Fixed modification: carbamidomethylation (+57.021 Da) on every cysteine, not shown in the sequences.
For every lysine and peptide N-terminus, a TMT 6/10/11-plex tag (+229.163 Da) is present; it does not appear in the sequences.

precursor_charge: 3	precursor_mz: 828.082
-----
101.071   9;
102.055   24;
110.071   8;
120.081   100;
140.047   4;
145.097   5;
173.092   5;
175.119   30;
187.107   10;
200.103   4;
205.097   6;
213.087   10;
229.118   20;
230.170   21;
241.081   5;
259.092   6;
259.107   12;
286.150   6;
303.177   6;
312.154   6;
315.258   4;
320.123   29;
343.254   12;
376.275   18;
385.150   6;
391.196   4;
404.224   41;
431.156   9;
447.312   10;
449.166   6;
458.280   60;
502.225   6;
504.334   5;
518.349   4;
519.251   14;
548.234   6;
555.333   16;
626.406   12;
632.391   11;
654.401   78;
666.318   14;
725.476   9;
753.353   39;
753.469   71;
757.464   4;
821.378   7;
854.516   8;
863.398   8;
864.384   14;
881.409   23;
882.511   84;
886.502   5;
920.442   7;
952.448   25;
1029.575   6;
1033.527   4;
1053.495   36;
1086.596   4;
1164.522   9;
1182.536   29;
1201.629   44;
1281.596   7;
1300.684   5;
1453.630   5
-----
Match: IDPVVEFGDVETAQSFDTQR
Match probability: 99%
Modified residues: only the fixed ones
Calculated mass: 2481.2226 Da
Intensity explained: 87%
Bond coverage: 19 of 19
Source protein: EGF-like domain-containing protein (NEMVEDRAFT_v1g197168, A7RHD9)
Taxon: Nematostella vectensis
Neutral mass: 2481.224 Da
Order not fixed by the main ion series: none
Fragment annotation: {"y1": 175.119, "y2": 303.177, "y3": 404.224, "y4": 519.251, "y5": 666.318, "y6": 753.353, "y7": 881.409, "y8": 952.448, "y9": 1053.495, "y10": 1182.536, "y11": 1281.596, "b1": 343.254, "b2": 458.280, "b3": 555.333, "b4": 654.401, "b5": 753.469, "b6": 882.511, "b7": 1029.575, "b8": 1086.596, "b9": 1201.629, "b10": 1300.684, "y2-NH3": 286.150, "y4-NH3": 502.225, "y7-H2O": 863.398, "y7-NH3": 864.384, "y10-H2O": 1164.522, "a1": 315.258, "a4": 626.406, "a5": 725.476, "a6": 854.516, "TA-CO internal": 145.097, "TA internal": 173.092, "AQ internal": 200.103, "FG internal": 205.097, "DP internal": 213.087, "VE internal": 229.118, "DPV internal": 312.154, "FGD internal": 320.123, "EFGD internal": 449.166, "imm(Q)": 101.071, "imm(E)": 102.055, "imm(F)": 120.081, "whole tag": 230.170}

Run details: Organism of origin: Nematostella vectensis. Proteolysis was carried out with trypsin. The data come from Q Exactive.